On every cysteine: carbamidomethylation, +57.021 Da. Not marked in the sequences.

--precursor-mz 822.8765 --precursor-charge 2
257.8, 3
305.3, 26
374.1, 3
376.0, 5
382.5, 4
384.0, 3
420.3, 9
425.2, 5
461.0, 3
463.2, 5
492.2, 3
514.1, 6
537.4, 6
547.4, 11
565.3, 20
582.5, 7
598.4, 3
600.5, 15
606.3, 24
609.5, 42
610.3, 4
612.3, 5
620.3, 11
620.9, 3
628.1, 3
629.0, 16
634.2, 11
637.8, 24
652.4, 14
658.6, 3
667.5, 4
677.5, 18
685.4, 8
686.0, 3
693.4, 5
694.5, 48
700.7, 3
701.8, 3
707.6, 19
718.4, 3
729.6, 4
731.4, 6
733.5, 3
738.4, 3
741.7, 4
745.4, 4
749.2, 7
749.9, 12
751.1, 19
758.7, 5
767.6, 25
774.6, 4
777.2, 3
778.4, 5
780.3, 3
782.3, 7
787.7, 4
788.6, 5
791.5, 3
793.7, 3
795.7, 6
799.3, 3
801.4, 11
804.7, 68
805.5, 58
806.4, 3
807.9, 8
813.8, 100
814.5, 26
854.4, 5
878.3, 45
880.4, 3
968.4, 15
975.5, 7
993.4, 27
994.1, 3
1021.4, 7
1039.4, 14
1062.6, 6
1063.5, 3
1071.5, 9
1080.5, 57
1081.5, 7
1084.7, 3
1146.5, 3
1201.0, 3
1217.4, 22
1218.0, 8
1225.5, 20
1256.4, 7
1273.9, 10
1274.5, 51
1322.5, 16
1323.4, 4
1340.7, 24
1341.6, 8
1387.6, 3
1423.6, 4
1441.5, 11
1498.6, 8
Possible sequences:
#1 GSLIGHSDSNAGEDTGK: 99%
Formula: C65H105N21O29; Theoretical neutral mass: 1643.7387 Da; Matched intensity: 66%; Backbone bonds with an ion: 14 of 16
Peaks accounted for: 305.3 = y3, 420.3 = y4, 537.4 = a6, 547.4 = b6-H2O, 565.3 = b6, 600.5 = y12-H2O^2, 606.3 = y6, 609.5 = y12^2, 629.0 = y13-H2O^2, 634.2 = b7-H2O, 637.8 = y13^2, 652.4 = b7, 677.5 = y7, 685.4 = y14-H2O^2, 694.5 = y14^2, 749.9 = b16^2, 751.1 = y15^2, 767.6 = b8, 813.8 = parent-H2O^2, 854.4 = b9, 878.3 = y9, 968.4 = b10, 975.5 = y10-H2O, 993.4 = y10, 1021.4 = b11-H2O, 1039.4 = b11, 1062.6 = y11-H2O, 1080.5 = y11, 1081.5 = y11 13C, 1217.4 = y12, 1225.5 = b13, 1274.5 = y13, 1322.5 = b14-H2O, 1323.4 = b14-H2O 13C, 1340.7 = b14, 1341.6 = b14 13C, 1387.6 = y14, 1423.6 = b15-H2O, 1441.5 = b15, 1498.6 = b16

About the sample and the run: The specimen is from Verticillium longisporum. Recorded for this sample: strain: Vl43; material: culture supernatant (exoproteome); medium: simulated xylem medium; time: 4 days in test medium after 4 days pre-culture. The proteins underwent trypsin digestion. MS2 spectra: CID, acquired on LTQ Orbitrap Velos. Fragment masses are of low resolution, good to about 0.5 m/z.